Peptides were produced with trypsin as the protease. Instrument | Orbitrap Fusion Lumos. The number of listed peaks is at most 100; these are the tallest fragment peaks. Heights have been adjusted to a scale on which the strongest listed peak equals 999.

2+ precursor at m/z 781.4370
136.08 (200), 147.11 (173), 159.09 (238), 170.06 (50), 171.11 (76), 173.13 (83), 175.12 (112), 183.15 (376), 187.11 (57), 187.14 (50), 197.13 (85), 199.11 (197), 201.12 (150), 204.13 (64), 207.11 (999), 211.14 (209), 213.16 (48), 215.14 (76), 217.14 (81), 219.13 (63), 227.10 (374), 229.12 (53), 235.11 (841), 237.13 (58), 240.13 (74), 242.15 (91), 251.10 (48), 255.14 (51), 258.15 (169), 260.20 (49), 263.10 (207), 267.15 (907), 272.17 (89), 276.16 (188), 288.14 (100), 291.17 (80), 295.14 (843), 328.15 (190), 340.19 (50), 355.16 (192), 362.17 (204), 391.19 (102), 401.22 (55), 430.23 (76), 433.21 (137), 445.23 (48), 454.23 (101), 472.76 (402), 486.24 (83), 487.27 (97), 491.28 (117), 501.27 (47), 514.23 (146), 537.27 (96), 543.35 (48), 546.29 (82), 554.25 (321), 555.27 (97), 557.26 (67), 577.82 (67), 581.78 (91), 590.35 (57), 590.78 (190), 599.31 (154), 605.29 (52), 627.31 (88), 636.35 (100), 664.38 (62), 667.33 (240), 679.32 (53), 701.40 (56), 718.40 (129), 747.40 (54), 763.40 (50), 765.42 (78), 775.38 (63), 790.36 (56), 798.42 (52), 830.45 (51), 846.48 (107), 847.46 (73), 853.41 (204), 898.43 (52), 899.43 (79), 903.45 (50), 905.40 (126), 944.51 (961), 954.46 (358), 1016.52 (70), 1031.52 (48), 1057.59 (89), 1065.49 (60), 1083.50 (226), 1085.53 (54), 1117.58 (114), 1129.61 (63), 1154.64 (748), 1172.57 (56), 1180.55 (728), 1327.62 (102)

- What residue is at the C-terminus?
  K = lysine.

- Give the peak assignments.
  y1 at 147.11, y2 at 204.13, y3 at 291.17, y8 at 847.46, y9 at 944.51, y9(2+) at 472.76, y11 at 1154.64, y11(2+) at 577.82, b2 at 295.14, b7 at 830.45, y2-NH3 at 187.11, b4-H2O at 487.27, a2 at 267.15, int LSG-H2O at 240.13, int LSG at 258.15, int LPDQ at 454.23

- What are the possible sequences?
  FFIPLPDQVTLSGK
Match confidence: 0.99

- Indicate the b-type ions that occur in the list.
  b2 and b7.

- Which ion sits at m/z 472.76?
  m/z 472.76 corresponds to y9(2+), i.e. the last 9 residues (PDQVTLSGK), charge 2+.

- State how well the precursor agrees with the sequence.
  Theoretical m/z 781.4349; mass error +2.7 ppm.

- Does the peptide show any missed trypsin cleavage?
  Missed sites: 0.